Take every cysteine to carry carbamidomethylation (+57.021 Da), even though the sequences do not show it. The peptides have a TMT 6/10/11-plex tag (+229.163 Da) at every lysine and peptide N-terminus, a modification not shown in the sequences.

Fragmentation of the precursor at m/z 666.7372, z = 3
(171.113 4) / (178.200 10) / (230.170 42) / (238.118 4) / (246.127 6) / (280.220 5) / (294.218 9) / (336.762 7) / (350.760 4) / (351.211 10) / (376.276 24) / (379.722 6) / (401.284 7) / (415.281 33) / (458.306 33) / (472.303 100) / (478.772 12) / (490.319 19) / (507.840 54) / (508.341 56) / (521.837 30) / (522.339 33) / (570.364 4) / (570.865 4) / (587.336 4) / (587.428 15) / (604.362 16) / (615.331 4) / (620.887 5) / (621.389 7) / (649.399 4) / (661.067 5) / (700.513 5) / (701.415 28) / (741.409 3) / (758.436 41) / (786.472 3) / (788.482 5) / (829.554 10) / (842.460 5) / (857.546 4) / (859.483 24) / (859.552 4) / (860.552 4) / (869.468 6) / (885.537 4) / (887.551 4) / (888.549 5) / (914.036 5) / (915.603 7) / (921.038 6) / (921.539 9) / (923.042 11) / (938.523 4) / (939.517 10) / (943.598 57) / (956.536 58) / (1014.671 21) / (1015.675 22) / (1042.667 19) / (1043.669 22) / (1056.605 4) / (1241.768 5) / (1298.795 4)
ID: KIENVPTGPNNK (99%)
PTMs: only the fixed ones | Formula: C80[13C]12H155N20[15N]3O25 | Calculated monoisotopic mass: 1997.1878 Da | Explained intensity: 73% | Bond coverage: 11 of 11 | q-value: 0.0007 | Observed mass: 1997.190 Da | Stretches of unproven order: none
Ion assignments:
(171.113 4) ? / (178.200 10) ? / (230.170 42) whole tag / (238.118 4) ? / (246.127 6) ? / (280.220 5) ? / (294.218 9) b1++ / (336.762 7) ? / (350.760 4) b2++ / (351.211 10) y4++ / (376.276 24) y1 / (379.722 6) y5++ / (401.284 7) ? / (415.281 33) b3++ / (458.306 33) ? / (472.303 100) b4++ / (478.772 12) y7++ / (490.319 19) y2 / (507.840 54) ? / (508.341 56) ? / (521.837 30) b5++ / (522.339 33) b5++ isotope / (570.364 4) b6++ / (570.865 4) b6++ isotope / (587.336 4) y3-NH3 / (587.428 15) b1 / (604.362 16) y3 / (615.331 4) ? / (620.887 5) b7++ / (621.389 7) b7++ isotope / (649.399 4) b8++ / (661.067 5) parent-NH3+++ / (700.513 5) b2 / (701.415 28) y4 / (741.409 3) y5-NH3 / (758.436 41) y5 / (786.472 3) ? / (788.482 5) ? / (829.554 10) b3 / (842.460 5) y6-NH3 / (857.546 4) ? / (859.483 24) y6 / (859.552 4) ? / (860.552 4) ? / (869.468 6) ? / (885.537 4) ? / (887.551 4) ? / (888.549 5) ? / (914.036 5) ? / (915.603 7) a4 / (921.038 6) ? / (921.539 9) ? / (923.042 11) ? / (938.523 4) y7-H2O / (939.517 10) y7-NH3 / (943.598 57) b4 / (956.536 58) y7 / (1014.671 21) a5 / (1015.675 22) a5 isotope / (1042.667 19) b5 / (1043.669 22) b5 isotope / (1056.605 4) ? / (1241.768 5) ? / (1298.795 4) ?

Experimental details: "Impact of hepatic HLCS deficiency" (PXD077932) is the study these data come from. The specimen is from Mus musculus. Experimental condition: run type: fraction series; material: liver; genotype: Hlcs floxed; time: 24 h fasted; tmt mix: eGFP-injected control and iCre-injected Hlcs liver knockout; fraction: 9. Digestion enzyme: trypsin. Instrument: Orbitrap Fusion Lumos (fragmentation by HCD).